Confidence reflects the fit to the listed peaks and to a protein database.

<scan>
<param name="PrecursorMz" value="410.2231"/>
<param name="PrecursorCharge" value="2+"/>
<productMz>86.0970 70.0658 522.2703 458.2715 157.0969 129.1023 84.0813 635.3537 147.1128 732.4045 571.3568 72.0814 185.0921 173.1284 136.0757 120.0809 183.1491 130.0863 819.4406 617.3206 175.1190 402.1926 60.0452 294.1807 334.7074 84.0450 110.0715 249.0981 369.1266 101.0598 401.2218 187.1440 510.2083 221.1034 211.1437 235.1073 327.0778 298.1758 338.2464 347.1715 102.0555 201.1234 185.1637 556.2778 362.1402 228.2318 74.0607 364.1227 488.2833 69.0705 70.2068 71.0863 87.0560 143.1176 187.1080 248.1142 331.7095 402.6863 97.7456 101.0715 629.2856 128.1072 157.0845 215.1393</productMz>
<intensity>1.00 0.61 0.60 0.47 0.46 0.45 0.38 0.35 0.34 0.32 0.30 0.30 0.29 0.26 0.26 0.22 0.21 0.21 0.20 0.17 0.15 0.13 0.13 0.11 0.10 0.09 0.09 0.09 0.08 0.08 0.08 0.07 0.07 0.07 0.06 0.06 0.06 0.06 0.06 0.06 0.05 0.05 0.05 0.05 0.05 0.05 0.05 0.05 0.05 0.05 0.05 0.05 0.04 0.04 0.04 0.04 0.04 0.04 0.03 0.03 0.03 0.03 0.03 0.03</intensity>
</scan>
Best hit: SPISIM[+15.9949]R, very likely
Mods: oxidation on M6 | Elemental formula: C34H62N10O11S | Intensity explained: 49% | Backbone bonds with an ion: 4 of 6 | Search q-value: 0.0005 | Source protein: Uncharacterized protein (SAMN05444388_10270, A0A1M5IF02) | Taxon: Flavobacterium johnsoniae | Precursor neutral mass: 818.432 Da | Order not fixed by the main ion series: S4-M6
Fragment annotation: 175.1190 is y1+, 522.2703 is y4+, 635.3537 is y5+, 732.4045 is y6+, 185.0921 is b2+, 298.1758 is b3+, 458.2715 is y4-CH4SO+, 571.3568 is y5-CH4SO+, 60.0452 is a1+, 157.0969 is a2+, 401.2218 is prec-H2O++, 819.4406 is prec+, 70.0658 is P immonium, 86.0970 is L/I immonium

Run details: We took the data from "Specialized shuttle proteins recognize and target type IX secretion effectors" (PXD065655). The sample material stems from Flavobacterium johnsoniae. Sample details: strain: CJ1827 (streptomycin-resistant derivative of ATCC 17061); material: cell lysate; medium: Casitone Yeast Extract (CYE); extract: anti-GFP co-immunoprecipitation after DSSO cross-linking. The proteins underwent trypsin digestion. Note that the instrument was Q Exactive Plus. Multiply charged fragments may be listed at their singly charged m/z, since the data were charge-deconvoluted.